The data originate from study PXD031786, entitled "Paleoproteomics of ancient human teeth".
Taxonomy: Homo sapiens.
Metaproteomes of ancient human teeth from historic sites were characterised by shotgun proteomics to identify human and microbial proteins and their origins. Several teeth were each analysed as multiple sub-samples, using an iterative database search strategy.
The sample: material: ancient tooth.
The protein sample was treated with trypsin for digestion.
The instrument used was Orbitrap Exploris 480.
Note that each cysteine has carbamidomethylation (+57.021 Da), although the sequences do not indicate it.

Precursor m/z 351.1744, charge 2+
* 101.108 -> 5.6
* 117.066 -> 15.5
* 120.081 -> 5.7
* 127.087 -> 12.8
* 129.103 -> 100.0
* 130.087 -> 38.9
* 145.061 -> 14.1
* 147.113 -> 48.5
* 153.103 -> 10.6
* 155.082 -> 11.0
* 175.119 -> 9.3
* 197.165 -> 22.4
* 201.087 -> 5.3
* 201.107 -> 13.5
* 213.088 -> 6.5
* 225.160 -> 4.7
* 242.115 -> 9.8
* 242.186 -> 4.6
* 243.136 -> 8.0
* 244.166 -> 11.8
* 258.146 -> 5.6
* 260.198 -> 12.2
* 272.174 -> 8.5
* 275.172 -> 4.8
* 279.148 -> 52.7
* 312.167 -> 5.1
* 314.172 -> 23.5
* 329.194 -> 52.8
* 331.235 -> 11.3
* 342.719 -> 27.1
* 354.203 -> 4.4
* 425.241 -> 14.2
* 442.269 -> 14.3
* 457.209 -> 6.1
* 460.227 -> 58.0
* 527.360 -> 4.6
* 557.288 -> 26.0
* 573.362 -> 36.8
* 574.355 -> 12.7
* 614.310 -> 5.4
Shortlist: {"SGPMGPR": "99%"}
Chemical formula: C28H48N10O9S; Mass error: +2.3 ppm; Matched intensity: 27%; Measured neutral mass: 700.334 Da; Termini: one end was not made by the enzyme; Stretches of unproven order: none
Peaks accounted for:
* 101.108 -> 5.6 = ?
* 117.066 -> 15.5 = a2
* 120.081 -> 5.7 = ?
* 127.087 -> 12.8 = ?
* 129.103 -> 100.0 = ?
* 130.087 -> 38.9 = ?
* 145.061 -> 14.1 = b2
* 147.113 -> 48.5 = ?
* 153.103 -> 10.6 = ?
* 155.082 -> 11.0 = ?
* 175.119 -> 9.3 = y1
* 197.165 -> 22.4 = ?
* 201.087 -> 5.3 = ?
* 201.107 -> 13.5 = ?
* 213.088 -> 6.5 = ?
* 225.160 -> 4.7 = ?
* 242.115 -> 9.8 = b3
* 242.186 -> 4.6 = ?
* 243.136 -> 8.0 = ?
* 244.166 -> 11.8 = ?
* 258.146 -> 5.6 = ?
* 260.198 -> 12.2 = ?
* 272.174 -> 8.5 = y2
* 275.172 -> 4.8 = ?
* 279.148 -> 52.7 = y5++
* 312.167 -> 5.1 = y3-NH3
* 314.172 -> 23.5 = ?
* 329.194 -> 52.8 = y3
* 331.235 -> 11.3 = ?
* 342.719 -> 27.1 = ?
* 354.203 -> 4.4 = ?
* 425.241 -> 14.2 = ?
* 442.269 -> 14.3 = ?
* 457.209 -> 6.1 = ?
* 460.227 -> 58.0 = ?
* 527.360 -> 4.6 = ?
* 557.288 -> 26.0 = y5
* 573.362 -> 36.8 = ?
* 574.355 -> 12.7 = ?
* 614.310 -> 5.4 = y6